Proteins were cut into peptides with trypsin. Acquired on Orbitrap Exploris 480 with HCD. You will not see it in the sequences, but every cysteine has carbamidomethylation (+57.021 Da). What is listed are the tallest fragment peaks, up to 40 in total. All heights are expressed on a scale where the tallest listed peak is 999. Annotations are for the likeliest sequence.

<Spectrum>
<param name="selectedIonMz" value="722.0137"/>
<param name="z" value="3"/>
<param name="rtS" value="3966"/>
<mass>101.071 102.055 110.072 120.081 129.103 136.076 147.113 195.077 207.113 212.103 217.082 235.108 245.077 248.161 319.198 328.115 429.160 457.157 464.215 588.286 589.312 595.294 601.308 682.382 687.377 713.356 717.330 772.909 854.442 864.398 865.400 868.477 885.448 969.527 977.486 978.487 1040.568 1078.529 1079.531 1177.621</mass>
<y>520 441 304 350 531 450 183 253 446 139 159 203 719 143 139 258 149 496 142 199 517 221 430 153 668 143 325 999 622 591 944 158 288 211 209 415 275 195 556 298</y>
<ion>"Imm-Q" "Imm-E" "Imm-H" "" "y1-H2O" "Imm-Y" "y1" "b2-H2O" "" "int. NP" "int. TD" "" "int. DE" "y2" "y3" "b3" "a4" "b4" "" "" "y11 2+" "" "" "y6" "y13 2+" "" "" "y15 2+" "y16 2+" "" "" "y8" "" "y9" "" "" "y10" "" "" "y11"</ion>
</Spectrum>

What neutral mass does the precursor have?
In daltons, 2163.019, from (m/z − 1.00728) × 3.

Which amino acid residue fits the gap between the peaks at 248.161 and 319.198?
Peak-to-peak difference 71.037; matches alanine (A), residue mass 71.037.

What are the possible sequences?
{"(-17.03)-QTDEYGNPVHATSVTYVATK": 0.99}

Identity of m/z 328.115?
The signal at m/z 328.115 is annotated b3: the first 3 residues (QTD), charge 1+.

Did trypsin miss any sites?
Count: 0.

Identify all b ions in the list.
b3 and b4.

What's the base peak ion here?
What appears at m/z 772.909 is y15 2+, namely the last 15 residues (GNPVHATSVTYVATK), charge 2+.